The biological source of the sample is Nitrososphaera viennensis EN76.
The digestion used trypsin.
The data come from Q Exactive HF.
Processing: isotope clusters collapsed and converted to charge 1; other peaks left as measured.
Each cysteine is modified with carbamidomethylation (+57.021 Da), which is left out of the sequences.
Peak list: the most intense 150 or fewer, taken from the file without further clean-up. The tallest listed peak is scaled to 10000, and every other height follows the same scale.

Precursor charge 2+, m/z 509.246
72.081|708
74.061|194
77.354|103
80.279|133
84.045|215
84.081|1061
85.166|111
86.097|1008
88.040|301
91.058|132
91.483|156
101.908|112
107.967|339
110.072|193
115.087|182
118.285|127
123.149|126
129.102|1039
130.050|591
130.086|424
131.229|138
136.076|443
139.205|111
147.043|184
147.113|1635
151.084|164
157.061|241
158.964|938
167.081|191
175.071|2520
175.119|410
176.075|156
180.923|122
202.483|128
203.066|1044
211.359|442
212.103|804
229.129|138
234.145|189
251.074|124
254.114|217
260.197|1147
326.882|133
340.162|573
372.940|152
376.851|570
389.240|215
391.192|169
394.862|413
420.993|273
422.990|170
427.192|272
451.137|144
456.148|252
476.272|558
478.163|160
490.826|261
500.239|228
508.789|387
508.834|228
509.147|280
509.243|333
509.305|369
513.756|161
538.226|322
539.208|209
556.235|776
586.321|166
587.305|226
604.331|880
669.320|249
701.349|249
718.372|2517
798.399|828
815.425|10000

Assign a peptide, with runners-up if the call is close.
DSPNQSEIK, probability 99%

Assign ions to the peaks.
y7 at 815.425 | a2 at 175.071 | y6 at 718.372 | y1 at 147.113 | y2 at 260.197 | immonium K-17 at 84.081 | b2 at 203.066 | y1-18 at 129.102 | immonium L/I at 86.097 | y5 at 604.331 | y7-17 at 798.399 | int(PN) at 212.103 | int(PNQSE) at 556.235 | int(PNQ) at 340.162 | y4 at 476.272 | y1-17 at 130.086 | precursor^2 at 509.243 | a1 at 88.040 | int(SPNQ) at 427.192 | int(PNQSEI) at 669.320 | y6-17 at 701.349 | precursor-18^2 at 500.239 | y5-17 at 587.305 | immonium E-18 at 84.045 | y3 at 389.240 | y5-18 at 586.321 | a2 isotope at 176.075

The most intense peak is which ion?
The peak at m/z 815.425 belongs to y7, i.e. the last 7 residues (PNQSEIK), charge 1+.

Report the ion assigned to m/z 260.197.
Ion: y2. m/z: 260.197. Corresponds to the last 2 residues (IK), charge 1+.